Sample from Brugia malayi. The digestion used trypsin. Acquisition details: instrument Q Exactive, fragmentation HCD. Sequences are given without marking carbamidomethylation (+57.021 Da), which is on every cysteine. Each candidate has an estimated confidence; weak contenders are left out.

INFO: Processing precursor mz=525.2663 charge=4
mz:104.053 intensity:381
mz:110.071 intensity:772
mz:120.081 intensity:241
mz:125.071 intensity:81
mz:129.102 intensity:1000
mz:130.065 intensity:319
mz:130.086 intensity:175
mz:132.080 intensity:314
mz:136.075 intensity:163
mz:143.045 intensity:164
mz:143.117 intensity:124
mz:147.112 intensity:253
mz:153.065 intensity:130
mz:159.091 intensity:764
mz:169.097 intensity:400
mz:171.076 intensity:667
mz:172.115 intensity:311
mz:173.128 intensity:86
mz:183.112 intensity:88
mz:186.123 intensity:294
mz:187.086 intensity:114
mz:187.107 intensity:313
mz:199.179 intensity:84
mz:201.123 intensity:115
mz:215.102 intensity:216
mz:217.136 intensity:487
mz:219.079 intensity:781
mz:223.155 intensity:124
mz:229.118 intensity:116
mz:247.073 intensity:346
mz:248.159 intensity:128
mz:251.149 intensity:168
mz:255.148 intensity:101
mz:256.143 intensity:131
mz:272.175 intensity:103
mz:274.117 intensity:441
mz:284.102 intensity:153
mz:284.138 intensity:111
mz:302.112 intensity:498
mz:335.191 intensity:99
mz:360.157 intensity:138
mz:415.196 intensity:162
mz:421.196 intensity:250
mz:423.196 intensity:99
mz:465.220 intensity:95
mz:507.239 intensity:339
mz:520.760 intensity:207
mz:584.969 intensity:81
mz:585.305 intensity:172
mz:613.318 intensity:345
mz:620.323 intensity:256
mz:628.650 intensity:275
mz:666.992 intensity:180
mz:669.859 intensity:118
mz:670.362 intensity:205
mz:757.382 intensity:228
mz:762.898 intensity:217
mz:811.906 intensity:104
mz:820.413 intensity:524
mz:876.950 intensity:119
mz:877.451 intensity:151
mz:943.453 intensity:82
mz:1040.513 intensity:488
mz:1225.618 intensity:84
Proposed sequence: VDMIDWLGKPWHLGDSTK (0.99)
Modified residues: none
Share of listed intensity explained: 72%
Protein's organism: Brugia malayi
Order not fixed by the main ion series: G8-K9, G14-D15
Fragment ions: M immonium (104.053); H immonium (110.071); y(1)-H2O (129.102); y(1)-NH3 (130.086); y(1) (147.112); W immonium (159.091); internal-GK (186.123); a(2) (187.107); internal-ID-CO (201.123); b(2) (215.102); internal-DM-CO (219.079); internal-HL-CO (223.155); internal-ID (229.118); internal-DM (247.073); y(2) (248.159); internal-HL (251.149); internal-PW-CO (256.143); internal-DW-CO (274.117); internal-PW (284.138); internal-DW (302.112); y(3) (335.191); internal-DMI (360.157); internal-IDW (415.196); internal-PWH (421.196); internal-HLGD (423.196); y(5) (507.239); y(9)^2 (520.760); y(15)^3 (584.969); y(11)^2 (613.318); y(6) (620.323); y(16)^3 (628.650); y(17)^3 (666.992); y(12)^2 (669.859); y(7) (757.382); y(13)^2 (762.898); y(14)-NH3^2 (811.906); y(14)^2 (820.413); y(15)^2 (876.950); y(15)^2+i (877.451); y(8) (943.453); y(9) (1040.513); y(11) (1225.618)